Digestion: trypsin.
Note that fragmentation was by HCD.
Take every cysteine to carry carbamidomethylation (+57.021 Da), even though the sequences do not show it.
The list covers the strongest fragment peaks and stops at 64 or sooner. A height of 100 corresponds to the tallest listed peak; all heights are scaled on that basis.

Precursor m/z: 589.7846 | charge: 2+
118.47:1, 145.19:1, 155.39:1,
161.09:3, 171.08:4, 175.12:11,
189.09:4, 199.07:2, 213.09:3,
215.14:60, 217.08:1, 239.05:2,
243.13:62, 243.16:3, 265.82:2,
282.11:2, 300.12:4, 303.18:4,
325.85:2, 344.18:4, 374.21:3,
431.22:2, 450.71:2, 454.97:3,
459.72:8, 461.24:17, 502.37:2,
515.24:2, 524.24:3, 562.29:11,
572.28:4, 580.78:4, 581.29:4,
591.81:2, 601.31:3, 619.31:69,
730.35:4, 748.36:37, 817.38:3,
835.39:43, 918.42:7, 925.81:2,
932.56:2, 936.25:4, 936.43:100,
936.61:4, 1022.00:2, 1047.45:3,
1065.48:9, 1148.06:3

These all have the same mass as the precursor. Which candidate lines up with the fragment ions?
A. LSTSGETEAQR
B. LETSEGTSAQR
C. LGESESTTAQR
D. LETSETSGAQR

LETSEGTSAQR, listed as B. Matching the b and y ions to the spectrum gives 4 for A, 13 for B, 4 for C and 11 for D.

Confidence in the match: 99%
Fragment annotation:
936.43 → y9
619.31 → y6
243.13 → b2
215.14 → a2
835.39 → y8
748.36 → y7
461.24 → y4
175.12 → y1
562.29 → y5
1065.48 → y10
459.72 → y9-H2O²⁺
918.42 → y9-H2O
344.18 → b3
730.35 → y7-H2O
580.78 → p-H2O²⁺
303.18 → y2
171.08 → internal TS-H2O
189.09 → internal TS
374.21 → y3
601.31 → y6-H2O
817.38 → y8-H2O
161.09 → internal TS-CO
524.24 → y10-H2O²⁺
431.22 → b4
199.07 → internal SE-H2O
217.08 → internal SE